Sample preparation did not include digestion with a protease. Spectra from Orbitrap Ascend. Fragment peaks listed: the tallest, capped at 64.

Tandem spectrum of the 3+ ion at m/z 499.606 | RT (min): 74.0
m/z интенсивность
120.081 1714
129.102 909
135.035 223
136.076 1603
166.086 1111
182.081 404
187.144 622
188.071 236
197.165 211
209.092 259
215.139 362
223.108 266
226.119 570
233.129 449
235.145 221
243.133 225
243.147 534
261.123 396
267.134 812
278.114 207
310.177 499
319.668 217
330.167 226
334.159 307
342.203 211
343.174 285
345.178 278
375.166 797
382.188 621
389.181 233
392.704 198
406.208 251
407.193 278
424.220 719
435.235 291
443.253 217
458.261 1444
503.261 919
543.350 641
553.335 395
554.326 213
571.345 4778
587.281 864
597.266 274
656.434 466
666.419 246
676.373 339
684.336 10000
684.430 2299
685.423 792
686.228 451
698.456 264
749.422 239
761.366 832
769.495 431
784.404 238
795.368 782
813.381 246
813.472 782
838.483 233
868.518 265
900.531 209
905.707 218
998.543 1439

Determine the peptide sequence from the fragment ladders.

The neutral mass is 1495.796 Da for the 3+ precursor at m/z 499.606.

y ladder, starting at 19.018 for water plus a proton, read from the C-terminus:
y1 182.081: +163.063 = Y
y2 310.177: +128.096 = K
y3 424.220: +114.043 = N
y4 587.281: +163.061 = Y
y5 684.336: +97.055 = P
y6 813.381: +129.045 = E
Remaining mass between the last y ion and MH+: 683.42 = a gap that this step does not resolve

b ions: N-terminus first, starting mass one proton (1.007):
b 345.178: +344.171 = a gap that this step does not resolve
b 458.261: +113.083 = L/I
b 571.345: +113.084 = L/I
b 684.430: +113.085 = L/I
b 813.472: +129.042 = E

Together the steps give [gap 344.171]LLLEPYNKY, with each open stretch written as its mass. I and L are not distinguished.

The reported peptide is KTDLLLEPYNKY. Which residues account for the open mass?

344.171 = KTD (calculated 344.170)
The peptide's calculated mass is 1495.792 Da.

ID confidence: 99%
Peak annotations:
m/z 182.081: y1
m/z 310.177: y2
m/z 424.220: y3
m/z 587.281: y4
m/z 684.336: y5
m/z 813.381: y6
m/z 407.193: y6++
m/z 345.178: b3
m/z 458.261: b4
m/z 571.345: b5
m/z 684.430: b6
m/z 813.472: b7
m/z 406.208: y3-H2O
m/z 334.159: y5-NH3++
m/z 795.368: y6-H2O
m/z 553.335: b5-H2O
m/z 666.419: b6-H2O
m/z 543.350: a5
m/z 656.434: a6
m/z 215.139: LE-CO internal
m/z 233.129: PY-CO internal
m/z 243.133: LE internal
m/z 243.147: NK internal
m/z 261.123: PY internal
m/z 278.114: YN internal
m/z 330.167: TDL internal
m/z 342.203: DLL internal
m/z 375.166: PYN internal
m/z 443.253: TDLL internal
m/z 503.261: PYNK internal
m/z 136.076: immonium Y